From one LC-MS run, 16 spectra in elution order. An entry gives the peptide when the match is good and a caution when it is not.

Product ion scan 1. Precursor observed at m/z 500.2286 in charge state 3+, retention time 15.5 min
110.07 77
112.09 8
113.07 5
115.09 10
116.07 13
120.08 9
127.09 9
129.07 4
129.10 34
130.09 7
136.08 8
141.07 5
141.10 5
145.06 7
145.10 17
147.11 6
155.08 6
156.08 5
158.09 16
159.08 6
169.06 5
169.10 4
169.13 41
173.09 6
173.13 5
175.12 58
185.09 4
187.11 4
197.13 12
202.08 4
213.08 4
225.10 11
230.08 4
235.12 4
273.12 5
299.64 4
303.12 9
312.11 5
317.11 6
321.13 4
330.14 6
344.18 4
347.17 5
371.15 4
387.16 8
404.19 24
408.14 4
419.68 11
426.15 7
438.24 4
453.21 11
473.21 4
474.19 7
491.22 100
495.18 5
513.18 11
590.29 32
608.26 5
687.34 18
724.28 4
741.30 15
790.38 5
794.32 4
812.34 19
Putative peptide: NC[Propionamide]HSIDAPVSGGDR
Conf.: 70%
Alternatives: anything else, probability 30%
Peak labels: {"110.07": "imm H", "112.09": "imm R-NH3", "141.10": "int(AP-CO)", "145.06": "int(SG)", "158.09": "y1-NH3", "169.10": "int(AP)", "169.13": "int(PV-CO)", "175.12": "y1", "187.11": "int(VS)", "197.13": "int(PV)", "202.08": "int(SGG)", "225.10": "int(HS)", "230.08": "int(GGD)", "273.12": "y2-NH3", "312.11": "int(C[Propionamide]H)", "317.11": "int(SGGD)", "330.14": "y3-NH3", "344.18": "y7++", "347.17": "y3", "371.15": "b6++", "387.16": "y4-NH3", "404.19": "y4", "408.14": "b3-H2O", "426.15": "b3", "453.21": "int(HSID)", "473.21": "y5-H2O", "474.19": "y5-NH3", "491.22": "y5", "495.18": "b4-H2O", "513.18": "b4", "590.29": "y6", "608.26": "b5-H2O", "687.34": "y7", "724.28": "b6-NH3", "741.30": "b6", "794.32": "b7-H2O", "812.34": "b7"}

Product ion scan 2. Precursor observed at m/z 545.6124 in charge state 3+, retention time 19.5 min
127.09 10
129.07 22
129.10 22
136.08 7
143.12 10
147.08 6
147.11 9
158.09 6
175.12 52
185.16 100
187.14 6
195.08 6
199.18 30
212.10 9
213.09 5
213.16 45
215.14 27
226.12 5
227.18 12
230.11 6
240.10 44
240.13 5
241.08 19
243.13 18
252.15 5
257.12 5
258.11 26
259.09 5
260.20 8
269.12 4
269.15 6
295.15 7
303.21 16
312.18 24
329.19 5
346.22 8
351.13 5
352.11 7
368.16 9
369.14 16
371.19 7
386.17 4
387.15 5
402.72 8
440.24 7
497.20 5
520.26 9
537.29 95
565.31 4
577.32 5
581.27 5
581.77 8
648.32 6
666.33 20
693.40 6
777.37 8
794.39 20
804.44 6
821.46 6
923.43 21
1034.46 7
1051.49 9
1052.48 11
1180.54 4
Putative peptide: VLLEQQEQEPQHR with an M+1 precursor
Conf.: 60%
Alternatives: VLLEQ[Deamidated]QEQEPQHR, probability 20%; VLLEQQ[Deamidated]EQEPQHR, probability 10%
Peak labels under the best match: {"158.09": "y1-NH3", "175.12": "y1", "185.16": "a2", "199.18": "int(LL-CO)", "213.16": "b2", "215.14": "int(LE-CO)", "226.12": "int(PQ)", "227.18": "int(LL)", "230.11": "int(EQ-CO)", "240.10": "int(EQ-H2O)", "243.13": "int(LE)", "257.12": "int(QQ)", "258.11": "int(EQ)", "269.15": "y4++", "295.15": "y2-NH3", "312.18": "y2", "368.16": "int(EQQ-H2O)", "369.14": "int(EQE-H2O)", "371.19": "int(LEQ)", "386.17": "int(EQQ)", "387.15": "int(EQE)", "440.24": "y3", "520.26": "y4-NH3", "537.29": "y4", "581.27": "y9-H2O++", "581.77": "y9-NH3++", "648.32": "y5-H2O", "666.33": "y5", "777.37": "y6-NH3", "794.39": "y6", "923.43": "y7", "1034.46": "y8-NH3", "1051.49": "y8"}

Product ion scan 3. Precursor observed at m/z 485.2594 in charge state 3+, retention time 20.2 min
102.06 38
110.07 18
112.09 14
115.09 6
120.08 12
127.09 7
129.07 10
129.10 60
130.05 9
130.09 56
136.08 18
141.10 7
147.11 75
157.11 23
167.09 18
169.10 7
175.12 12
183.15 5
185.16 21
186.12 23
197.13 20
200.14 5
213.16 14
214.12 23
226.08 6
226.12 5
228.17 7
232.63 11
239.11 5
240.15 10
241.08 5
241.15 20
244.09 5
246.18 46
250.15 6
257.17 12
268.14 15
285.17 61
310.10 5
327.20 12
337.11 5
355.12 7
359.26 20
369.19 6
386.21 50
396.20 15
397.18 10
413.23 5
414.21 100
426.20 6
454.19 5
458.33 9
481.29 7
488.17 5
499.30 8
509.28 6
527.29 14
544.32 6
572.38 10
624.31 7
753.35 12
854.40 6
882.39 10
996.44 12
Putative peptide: no confident match

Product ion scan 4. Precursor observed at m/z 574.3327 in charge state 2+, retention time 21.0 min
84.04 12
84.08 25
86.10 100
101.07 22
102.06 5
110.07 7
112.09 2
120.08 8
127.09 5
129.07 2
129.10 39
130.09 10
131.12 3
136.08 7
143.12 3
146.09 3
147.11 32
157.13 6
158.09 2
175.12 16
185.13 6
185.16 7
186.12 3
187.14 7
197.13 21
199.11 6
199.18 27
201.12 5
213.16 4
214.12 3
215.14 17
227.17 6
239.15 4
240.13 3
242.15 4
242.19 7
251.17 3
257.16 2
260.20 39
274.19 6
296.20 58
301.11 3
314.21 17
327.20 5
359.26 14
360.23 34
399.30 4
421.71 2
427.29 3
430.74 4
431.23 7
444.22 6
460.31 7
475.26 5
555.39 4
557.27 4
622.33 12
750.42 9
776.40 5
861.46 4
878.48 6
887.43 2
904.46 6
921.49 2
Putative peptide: not identified

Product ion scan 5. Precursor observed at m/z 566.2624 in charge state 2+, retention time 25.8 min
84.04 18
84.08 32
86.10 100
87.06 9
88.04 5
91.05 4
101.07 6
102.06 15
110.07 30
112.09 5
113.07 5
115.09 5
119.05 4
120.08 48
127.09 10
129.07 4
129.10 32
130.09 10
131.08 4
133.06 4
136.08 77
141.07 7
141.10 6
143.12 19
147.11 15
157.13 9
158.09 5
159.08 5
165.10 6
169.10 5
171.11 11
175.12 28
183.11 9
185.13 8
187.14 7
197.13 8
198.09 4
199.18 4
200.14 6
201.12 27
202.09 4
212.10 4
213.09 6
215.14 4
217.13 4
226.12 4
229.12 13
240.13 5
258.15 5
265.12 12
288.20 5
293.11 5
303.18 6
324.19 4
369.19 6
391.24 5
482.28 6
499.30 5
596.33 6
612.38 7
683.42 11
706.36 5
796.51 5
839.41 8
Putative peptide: YENENGHIR
Conf.: 65%
Alternatives: anything else, probability 35%
Peak labels: {"84.04": "imm E-H2O", "86.10": "imm L/I", "87.06": "imm N", "102.06": "imm E", "110.07": "imm H", "112.09": "imm R-NH3", "136.08": "imm Y", "158.09": "y1-NH3", "175.12": "y1", "265.12": "a2", "288.20": "y2", "293.11": "b2", "482.28": "y4", "596.33": "y5", "839.41": "y7"}

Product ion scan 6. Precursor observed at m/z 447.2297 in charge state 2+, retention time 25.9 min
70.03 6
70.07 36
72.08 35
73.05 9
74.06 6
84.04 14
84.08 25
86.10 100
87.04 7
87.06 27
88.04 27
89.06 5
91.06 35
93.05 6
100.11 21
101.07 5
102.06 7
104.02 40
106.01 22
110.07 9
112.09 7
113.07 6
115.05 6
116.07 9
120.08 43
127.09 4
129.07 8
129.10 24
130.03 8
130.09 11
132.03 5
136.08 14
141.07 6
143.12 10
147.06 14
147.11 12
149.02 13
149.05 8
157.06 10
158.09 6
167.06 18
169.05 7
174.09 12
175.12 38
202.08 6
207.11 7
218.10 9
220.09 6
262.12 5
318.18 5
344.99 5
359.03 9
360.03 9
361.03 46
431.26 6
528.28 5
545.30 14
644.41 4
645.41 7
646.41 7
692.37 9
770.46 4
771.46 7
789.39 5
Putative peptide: NSFNLE[Methyl]R
Conf.: 35%
Alternatives: NSFNIE[Methyl]R, probability 35%; anything else, probability 30%
Peak labels under the best match: {"86.10": "imm L/I", "87.06": "a1", "112.09": "imm R-NH3", "120.08": "imm F", "158.09": "y1-NH3", "174.09": "a2", "175.12": "y1", "202.08": "b2", "318.18": "y2", "431.26": "y3", "528.28": "y4-NH3", "545.30": "y4", "692.37": "y5"}

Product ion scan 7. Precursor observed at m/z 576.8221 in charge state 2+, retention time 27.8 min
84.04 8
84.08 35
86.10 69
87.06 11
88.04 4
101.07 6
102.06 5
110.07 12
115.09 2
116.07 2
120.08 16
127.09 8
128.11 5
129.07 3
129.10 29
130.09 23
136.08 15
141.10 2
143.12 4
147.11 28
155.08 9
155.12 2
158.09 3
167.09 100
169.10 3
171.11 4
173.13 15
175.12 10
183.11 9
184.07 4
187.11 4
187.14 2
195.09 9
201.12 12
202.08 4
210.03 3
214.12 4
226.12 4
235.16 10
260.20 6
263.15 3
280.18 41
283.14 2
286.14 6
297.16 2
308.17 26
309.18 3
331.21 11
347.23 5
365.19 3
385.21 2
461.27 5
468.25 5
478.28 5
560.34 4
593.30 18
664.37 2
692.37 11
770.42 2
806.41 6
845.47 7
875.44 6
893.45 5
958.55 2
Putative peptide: H[Carbamidomethyl]IGIDVNSIK
Conf.: 55%
Alternatives: [Carbamidomethyl]-HIGIDVNSIK, probability 35%
Peak labels under the best match: {"84.08": "imm K-NH3", "86.10": "imm L/I", "87.06": "imm N", "88.04": "imm D", "110.07": "imm H", "129.10": "y1-H2O", "130.09": "y1-NH3", "143.12": "int(IG-CO)", "147.11": "y1", "167.09": "a1", "171.11": "int(IG)", "173.13": "int(SI-CO)", "183.11": "int(SI-H2O)", "184.07": "int(NS-H2O)", "201.12": "int(SI)", "202.08": "int(NS)", "214.12": "int(VN)", "260.20": "y2", "280.18": "a2", "286.14": "int(GID)", "297.16": "b5++", "308.17": "b2", "347.23": "y3", "365.19": "b3", "385.21": "int(GIDV)", "461.27": "y4", "478.28": "b4", "560.34": "y5", "593.30": "b5", "692.37": "b6", "806.41": "b7", "845.47": "y8", "875.44": "b8-H2O", "893.45": "b8", "958.55": "y9"}

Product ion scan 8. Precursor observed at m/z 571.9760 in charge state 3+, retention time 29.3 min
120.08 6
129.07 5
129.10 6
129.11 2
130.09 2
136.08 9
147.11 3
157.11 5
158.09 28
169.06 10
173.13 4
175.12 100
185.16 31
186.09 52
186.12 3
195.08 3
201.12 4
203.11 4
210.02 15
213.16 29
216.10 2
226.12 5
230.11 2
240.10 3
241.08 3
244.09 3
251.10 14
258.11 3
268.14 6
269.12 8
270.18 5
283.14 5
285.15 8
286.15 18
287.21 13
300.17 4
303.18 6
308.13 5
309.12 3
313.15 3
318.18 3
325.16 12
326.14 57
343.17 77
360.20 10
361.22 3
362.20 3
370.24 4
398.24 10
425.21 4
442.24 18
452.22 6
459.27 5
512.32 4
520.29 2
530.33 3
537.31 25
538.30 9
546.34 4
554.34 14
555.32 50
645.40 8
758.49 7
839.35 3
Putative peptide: QEINEENVIVK[Carbamidomethyl]VSR
Conf.: 40%
Alternatives: anything else, probability 60%
Peak labels: {"129.11": "imm R", "157.11": "y1-H2O", "158.09": "y1-NH3", "175.12": "y1", "230.11": "a2", "240.10": "b2-H2O", "241.08": "b2-NH3", "258.11": "b2", "361.22": "y3", "546.34": "y4", "645.40": "y5", "758.49": "y6", "839.35": "b7-H2O"}

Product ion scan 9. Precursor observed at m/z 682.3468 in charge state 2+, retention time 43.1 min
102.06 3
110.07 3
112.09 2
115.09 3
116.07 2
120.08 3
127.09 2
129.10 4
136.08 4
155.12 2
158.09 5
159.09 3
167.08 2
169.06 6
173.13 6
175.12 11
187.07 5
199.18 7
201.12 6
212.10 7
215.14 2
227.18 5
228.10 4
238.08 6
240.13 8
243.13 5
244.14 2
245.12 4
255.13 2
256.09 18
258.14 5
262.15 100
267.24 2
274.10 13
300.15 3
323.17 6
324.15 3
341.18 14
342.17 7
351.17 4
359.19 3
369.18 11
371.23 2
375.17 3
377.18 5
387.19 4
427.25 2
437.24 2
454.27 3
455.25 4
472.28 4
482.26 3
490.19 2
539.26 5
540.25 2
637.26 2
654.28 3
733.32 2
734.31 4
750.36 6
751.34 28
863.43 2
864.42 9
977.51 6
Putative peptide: EGSLLLPNYN[Deamidated]SR
Conf.: 99%
Alternatives: -
Monoisotopic mass: 1362.6779 Da | Precursor error: +0.8 ppm | Share of listed intensity explained: 73% | Cleavages seen: 9 of 11
Peak labels: {"102.06": "a1", "112.09": "imm R-NH3", "136.08": "imm Y", "158.09": "y1-NH3", "169.06": "b2-H2O", "173.13": "int(SL-CO)", "175.12": "y1", "187.07": "b2", "199.18": "int(LL-CO)", "201.12": "int(SL)", "212.10": "int(PN)", "227.18": "int(LL)", "240.13": "int(GSL-H2O)", "244.14": "y2-H2O", "245.12": "y2-NH3", "256.09": "b3-H2O", "258.14": "int(GSL)", "262.15": "y2", "274.10": "b3", "359.19": "a4", "369.18": "b4-H2O", "371.23": "int(GSLL)", "375.17": "int(PNY)", "377.18": "y3", "387.19": "b4", "482.26": "b5-H2O", "490.19": "int(PNYN[Deamidated])", "637.26": "y5-NH3", "654.28": "y5", "733.32": "y6-H2O", "734.31": "y6-NH3", "751.34": "y6", "864.42": "y7", "977.51": "y8"}

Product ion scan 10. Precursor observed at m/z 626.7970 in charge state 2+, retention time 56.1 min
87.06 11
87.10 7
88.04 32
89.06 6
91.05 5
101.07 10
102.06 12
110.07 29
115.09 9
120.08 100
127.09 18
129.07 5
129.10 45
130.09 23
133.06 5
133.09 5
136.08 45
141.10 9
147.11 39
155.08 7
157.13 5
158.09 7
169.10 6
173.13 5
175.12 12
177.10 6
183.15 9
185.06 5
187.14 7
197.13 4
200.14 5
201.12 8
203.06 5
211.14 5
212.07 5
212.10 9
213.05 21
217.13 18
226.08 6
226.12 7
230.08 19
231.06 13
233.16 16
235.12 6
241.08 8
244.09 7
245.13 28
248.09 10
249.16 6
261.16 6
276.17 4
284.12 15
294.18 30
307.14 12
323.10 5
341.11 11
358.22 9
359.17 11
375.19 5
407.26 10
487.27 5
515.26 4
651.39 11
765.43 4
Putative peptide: [Formyl]-SDQENPFIFK
Conf.: 80%
Alternatives: S[Formyl]DQENPFIFK, probability 5%; anything else, probability 15%
Peak labels under the best match: {"87.06": "imm N", "88.04": "a1", "101.07": "imm Q", "102.06": "imm E", "120.08": "imm F", "129.10": "y1-H2O", "130.09": "y1-NH3", "147.11": "y1", "203.06": "a2", "213.05": "b2-H2O", "231.06": "b2", "276.17": "y2-H2O", "294.18": "y2", "341.11": "b3-H2O", "359.17": "int(NPF)", "407.26": "y3", "651.39": "y5", "765.43": "y6"}

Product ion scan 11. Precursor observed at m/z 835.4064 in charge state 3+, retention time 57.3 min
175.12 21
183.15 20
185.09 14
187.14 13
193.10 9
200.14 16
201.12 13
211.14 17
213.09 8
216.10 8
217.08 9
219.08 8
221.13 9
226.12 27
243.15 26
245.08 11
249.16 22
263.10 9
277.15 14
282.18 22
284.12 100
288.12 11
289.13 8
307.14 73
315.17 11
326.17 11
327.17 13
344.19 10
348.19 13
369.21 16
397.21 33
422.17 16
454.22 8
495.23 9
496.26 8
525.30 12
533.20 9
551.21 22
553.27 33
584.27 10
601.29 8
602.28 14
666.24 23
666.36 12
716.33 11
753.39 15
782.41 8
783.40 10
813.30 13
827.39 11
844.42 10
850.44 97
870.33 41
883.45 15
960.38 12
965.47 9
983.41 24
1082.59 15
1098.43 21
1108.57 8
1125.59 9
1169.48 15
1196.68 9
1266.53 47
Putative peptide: not identified

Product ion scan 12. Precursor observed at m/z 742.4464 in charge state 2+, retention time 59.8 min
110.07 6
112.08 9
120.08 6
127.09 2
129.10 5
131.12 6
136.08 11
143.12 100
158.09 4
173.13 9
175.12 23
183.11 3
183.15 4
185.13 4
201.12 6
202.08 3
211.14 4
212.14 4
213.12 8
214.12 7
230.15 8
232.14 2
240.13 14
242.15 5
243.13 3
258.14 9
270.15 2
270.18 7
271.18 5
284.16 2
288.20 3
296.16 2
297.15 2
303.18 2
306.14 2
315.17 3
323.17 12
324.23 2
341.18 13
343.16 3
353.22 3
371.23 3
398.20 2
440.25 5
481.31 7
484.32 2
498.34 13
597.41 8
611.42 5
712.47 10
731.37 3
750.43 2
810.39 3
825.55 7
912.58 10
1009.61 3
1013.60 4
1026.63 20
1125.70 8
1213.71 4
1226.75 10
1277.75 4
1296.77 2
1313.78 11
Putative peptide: [Carbamidomethyl]-ISTVNSLTLPILR
Conf.: 90%
Alternatives: -
Monoisotopic mass: 1482.8770 Da | Precursor error: +0.9 ppm | Share of listed intensity explained: 69% | Cleavages seen: 11 of 12
Peak labels: {"143.12": "a1", "158.09": "y1-NH3", "173.13": "int(TV-CO)", "175.12": "y1", "183.11": "int(TV-H2O)", "183.15": "int(LP-CO)", "201.12": "int(TV)", "202.08": "int(NS)", "211.14": "int(LP)", "214.12": "int(VN)", "230.15": "a2", "240.13": "b2-H2O", "258.14": "b2", "271.18": "y2-NH3", "288.20": "y2", "297.15": "int(TVN-H2O)", "315.17": "int(TVN)", "324.23": "int(LPI)", "341.18": "b3-H2O", "440.25": "b4-H2O", "481.31": "y4-NH3", "498.34": "y4", "611.42": "y5", "712.47": "y6", "825.55": "y7", "912.58": "y8", "1009.61": "y9-NH3", "1026.63": "y9", "1125.70": "y10", "1226.75": "y11", "1313.78": "y12"}

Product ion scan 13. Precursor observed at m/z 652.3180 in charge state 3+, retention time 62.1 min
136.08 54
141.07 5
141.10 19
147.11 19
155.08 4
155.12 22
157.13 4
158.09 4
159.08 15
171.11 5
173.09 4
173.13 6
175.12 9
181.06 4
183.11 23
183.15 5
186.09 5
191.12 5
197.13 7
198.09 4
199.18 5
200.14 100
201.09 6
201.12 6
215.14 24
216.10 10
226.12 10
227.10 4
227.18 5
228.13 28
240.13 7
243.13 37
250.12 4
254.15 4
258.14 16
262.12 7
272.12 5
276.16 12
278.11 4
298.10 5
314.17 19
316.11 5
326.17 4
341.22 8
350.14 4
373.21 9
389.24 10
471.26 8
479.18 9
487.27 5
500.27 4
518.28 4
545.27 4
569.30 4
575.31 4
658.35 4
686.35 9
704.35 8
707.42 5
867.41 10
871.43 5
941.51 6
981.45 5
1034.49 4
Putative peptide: NILEAAFNTNYE[Carbamidomethyl]EIEK
Conf.: 50%
Alternatives: NILEAAFNTNYEE[Carbamidomethyl]IEK, probability 20%; anything else, probability 30%
Peak labels under the best match: {"136.08": "imm Y", "147.11": "y1", "173.09": "int(EA-CO)", "198.09": "int(NT-H2O)", "199.18": "int(IL-CO)", "200.14": "a2", "201.09": "int(EA)", "215.14": "int(LE-CO)", "216.10": "int(NT)", "227.18": "int(IL)", "228.13": "b2", "243.13": "int(LE)", "250.12": "int(NY-CO)", "258.14": "y2-H2O", "262.12": "int(FN)", "272.12": "int(EAA)", "276.16": "y2", "278.11": "int(NY)", "298.10": "int(E[Carbamidomethyl]E-H2O)", "314.17": "int(LEA)", "316.11": "int(E[Carbamidomethyl]E)", "341.22": "b3", "350.14": "int(YE[Carbamidomethyl])", "389.24": "y3", "479.18": "int(YE[Carbamidomethyl]E)", "500.27": "y4-H2O", "518.28": "y4", "704.35": "y5", "867.41": "y6", "981.45": "y7"}

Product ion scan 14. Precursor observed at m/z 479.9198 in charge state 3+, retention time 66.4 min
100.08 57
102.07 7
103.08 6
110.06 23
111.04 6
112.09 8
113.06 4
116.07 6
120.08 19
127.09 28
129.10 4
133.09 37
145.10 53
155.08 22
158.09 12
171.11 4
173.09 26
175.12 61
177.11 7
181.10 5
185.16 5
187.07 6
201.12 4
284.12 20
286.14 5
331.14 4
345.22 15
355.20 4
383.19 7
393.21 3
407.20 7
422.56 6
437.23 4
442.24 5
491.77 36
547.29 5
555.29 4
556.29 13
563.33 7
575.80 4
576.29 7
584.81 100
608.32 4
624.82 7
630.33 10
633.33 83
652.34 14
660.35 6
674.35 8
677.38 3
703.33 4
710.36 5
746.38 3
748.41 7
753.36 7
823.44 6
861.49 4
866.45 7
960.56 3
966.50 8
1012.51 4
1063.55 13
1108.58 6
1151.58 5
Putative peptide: ATPGEVLANAFGLR with a sodium ion in place of a proton (+21.982 Da); the site is not settled
Conf.: 90%
Alternatives: -
Peak labels: {"112.09": "imm R-NH3", "120.08": "imm F", "145.10": "a2", "155.08": "b2-H2O", "158.09": "y1-NH3", "171.11": "int(GL)", "173.09": "b2", "175.12": "y1", "345.22": "y3", "422.56": "y12+++", "547.29": "y10-H2O++", "556.29": "y10++", "563.33": "y5", "575.80": "y11-H2O++", "576.29": "y11-NH3++", "584.81": "y11++", "624.82": "y12-NH3++", "633.33": "y12++", "660.35": "y6-NH3", "677.38": "y6", "748.41": "y7", "861.49": "y8", "960.56": "y9", "1151.58": "y11-NH3"}

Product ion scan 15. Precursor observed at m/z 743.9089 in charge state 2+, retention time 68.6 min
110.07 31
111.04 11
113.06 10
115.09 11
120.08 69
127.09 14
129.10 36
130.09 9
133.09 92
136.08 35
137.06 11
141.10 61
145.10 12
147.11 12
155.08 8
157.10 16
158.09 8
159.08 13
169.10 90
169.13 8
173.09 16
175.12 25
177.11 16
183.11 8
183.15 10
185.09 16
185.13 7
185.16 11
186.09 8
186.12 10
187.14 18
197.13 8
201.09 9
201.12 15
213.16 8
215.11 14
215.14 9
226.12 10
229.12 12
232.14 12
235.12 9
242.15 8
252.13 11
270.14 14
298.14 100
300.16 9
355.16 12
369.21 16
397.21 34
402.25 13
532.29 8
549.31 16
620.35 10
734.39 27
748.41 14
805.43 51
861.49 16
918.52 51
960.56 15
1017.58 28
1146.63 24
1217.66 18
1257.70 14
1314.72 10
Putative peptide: unknown

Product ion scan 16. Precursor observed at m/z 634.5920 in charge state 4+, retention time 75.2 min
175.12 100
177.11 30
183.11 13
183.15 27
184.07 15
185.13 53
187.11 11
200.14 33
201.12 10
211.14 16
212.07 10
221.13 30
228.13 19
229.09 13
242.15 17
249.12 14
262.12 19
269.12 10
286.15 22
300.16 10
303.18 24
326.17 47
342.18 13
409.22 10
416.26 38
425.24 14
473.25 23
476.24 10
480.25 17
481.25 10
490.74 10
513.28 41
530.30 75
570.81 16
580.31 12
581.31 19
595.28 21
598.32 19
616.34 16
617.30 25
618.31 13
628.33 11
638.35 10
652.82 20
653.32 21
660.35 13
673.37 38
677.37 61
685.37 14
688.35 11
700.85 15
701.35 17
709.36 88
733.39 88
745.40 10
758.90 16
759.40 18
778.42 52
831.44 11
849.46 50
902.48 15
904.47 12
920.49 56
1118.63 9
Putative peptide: LAGTSSVINNLPLDVVAATFNLQR with a sodium ion in place of a proton (+21.982 Da) (unlocalised)
Conf.: 90%
Alternatives: -
Peak labels: {"175.12": "y1", "183.15": "int(LP-CO)", "185.13": "b2", "187.11": "int(SV)", "200.14": "int(IN-CO)", "211.14": "int(LP)", "221.13": "int(TF-CO)", "228.13": "int(IN)", "229.09": "int(NN)", "242.15": "b3", "249.12": "int(TF)", "262.12": "int(FN)", "286.15": "y2-NH3", "303.18": "y2", "342.18": "int(INN)", "416.26": "y3", "513.28": "y4-NH3", "530.30": "y4", "598.32": "b7-H2O", "628.33": "y11++", "660.35": "y5-NH3", "677.37": "y5", "733.39": "y13++", "778.42": "y6", "831.44": "y7-H2O", "849.46": "y7", "902.48": "y8-H2O", "920.49": "y8", "1118.63": "y10"}

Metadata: Digestion enzyme: trypsin. Dissociation method: HCD.